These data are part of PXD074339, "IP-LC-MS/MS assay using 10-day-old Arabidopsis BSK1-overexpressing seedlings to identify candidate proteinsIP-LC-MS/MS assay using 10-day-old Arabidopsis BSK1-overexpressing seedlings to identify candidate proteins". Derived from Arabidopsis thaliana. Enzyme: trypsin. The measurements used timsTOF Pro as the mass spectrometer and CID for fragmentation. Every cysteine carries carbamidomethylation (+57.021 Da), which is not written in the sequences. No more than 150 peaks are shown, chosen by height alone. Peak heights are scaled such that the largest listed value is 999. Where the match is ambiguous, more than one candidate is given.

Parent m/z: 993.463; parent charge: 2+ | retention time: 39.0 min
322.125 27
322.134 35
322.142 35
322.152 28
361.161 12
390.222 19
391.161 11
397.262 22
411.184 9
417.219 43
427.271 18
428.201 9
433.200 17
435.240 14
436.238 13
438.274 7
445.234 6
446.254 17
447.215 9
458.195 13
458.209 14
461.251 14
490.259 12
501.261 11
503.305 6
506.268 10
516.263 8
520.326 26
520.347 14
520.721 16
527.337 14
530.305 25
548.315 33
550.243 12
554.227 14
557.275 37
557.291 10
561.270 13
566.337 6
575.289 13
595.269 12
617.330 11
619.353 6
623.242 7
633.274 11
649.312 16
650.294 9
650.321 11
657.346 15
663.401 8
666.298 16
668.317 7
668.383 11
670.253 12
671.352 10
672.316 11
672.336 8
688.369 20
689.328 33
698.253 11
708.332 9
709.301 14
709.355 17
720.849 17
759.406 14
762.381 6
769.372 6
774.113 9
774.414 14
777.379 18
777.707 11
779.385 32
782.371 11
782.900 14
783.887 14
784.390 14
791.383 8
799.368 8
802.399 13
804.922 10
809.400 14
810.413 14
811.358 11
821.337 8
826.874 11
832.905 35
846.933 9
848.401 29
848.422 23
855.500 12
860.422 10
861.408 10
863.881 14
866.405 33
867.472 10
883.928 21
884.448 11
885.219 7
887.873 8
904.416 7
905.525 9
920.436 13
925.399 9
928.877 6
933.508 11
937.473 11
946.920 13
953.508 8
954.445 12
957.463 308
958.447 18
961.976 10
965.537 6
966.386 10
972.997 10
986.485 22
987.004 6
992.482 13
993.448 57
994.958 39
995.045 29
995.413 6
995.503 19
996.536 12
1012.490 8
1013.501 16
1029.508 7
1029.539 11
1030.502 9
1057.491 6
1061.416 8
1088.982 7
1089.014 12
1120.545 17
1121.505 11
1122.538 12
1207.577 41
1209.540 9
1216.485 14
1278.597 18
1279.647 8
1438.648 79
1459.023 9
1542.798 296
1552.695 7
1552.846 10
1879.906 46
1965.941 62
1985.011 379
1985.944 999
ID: GYTLLCASYPTSDCHIK (near certain)
Mods: only the fixed ones
Chemical formula: C86H132N22O28S2
Monoisotopic mass: 1984.9023 Da
Share of listed intensity explained: 42%
Bond coverage: 10 of 16
Measured neutral mass: 1984.911 Da
Peak assignments: 322.142 (b3), 397.262 (y3), 417.219 (b4-H2O), 530.305 (b5-H2O), 548.315 (b5), 557.291 (y4), 595.269 (y10-H2O++), 672.316 (y5), 779.385 (b7), 832.905 (y14++), 848.401 (b8-H2O), 863.881 (b15++), 866.405 (b8), 957.463 (y8), 1120.545 (y9), 1207.577 (y10), 1278.597 (y11), 1438.648 (y12), 1985.944 (prec)